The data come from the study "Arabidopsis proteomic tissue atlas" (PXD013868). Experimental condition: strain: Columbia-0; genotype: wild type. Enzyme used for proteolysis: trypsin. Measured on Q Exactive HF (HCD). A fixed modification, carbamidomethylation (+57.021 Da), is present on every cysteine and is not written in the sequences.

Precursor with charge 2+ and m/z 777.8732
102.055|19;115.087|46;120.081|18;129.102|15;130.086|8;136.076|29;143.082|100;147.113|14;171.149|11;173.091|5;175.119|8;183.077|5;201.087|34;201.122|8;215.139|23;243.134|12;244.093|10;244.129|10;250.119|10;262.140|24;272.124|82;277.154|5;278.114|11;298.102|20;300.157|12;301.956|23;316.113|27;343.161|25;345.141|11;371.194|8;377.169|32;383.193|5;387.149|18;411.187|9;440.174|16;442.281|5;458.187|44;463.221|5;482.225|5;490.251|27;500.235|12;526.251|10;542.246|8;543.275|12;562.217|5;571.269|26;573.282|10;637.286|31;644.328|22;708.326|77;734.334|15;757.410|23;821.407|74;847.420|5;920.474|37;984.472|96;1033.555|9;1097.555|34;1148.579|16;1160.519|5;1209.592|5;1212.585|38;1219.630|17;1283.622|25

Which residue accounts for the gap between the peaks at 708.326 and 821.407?
Observed 113.081, residue mass 113.084, matched to leucine or isoleucine (L/I).

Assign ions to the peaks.
147.11 y(1)+ +K, 262.14 y(2)+ +D, 377.17 y(3)+ +D, 490.25 y(4)+ +I, 637.29 y(5)+ +M[Oxidation], 708.33 y(6)+ +A, 821.41 y(7)+ +L, 984.47 y(8)+ +Y, 1097.56 y(9)+ +L, 1212.59 y(10)+ +D, 1283.62 y(11)+ +A, 143.08 b(2)+ +AA, 272.12 b(3)+ +E, 343.16 b(4)+ +A, 458.19 b(5)+ +D, 571.27 b(6)+ +L, 734.33 b(7)+ +Y, 847.42 b(8)+ +L, 129.10 y(1)-H2O+, 130.09 y(1)-NH3+, 644.33 y(6)-CH4SO+, 757.41 y(7)-CH4SO+, 920.47 y(8)-CH4SO+, 1033.56 y(9)-CH4SO+, 1148.58 y(10)-CH4SO+, 440.17 b(5)-H2O+, 115.09 a(2)+, 244.13 a(3)+, 543.28 a(6)+, 173.09 internal AE-CO, 183.08 internal AE-H2O, 201.09 internal AE, 277.15 internal LY, 298.10 internal EAD-H2O, 300.16 internal ADL, 316.11 internal EAD, 387.15 internal AEAD, 463.22 internal ADLY, 102.06 Imm-E, 136.08 Imm-Y

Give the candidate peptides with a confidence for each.
AAEADLYLAM[Oxidation]IDDK
Conf.: 99%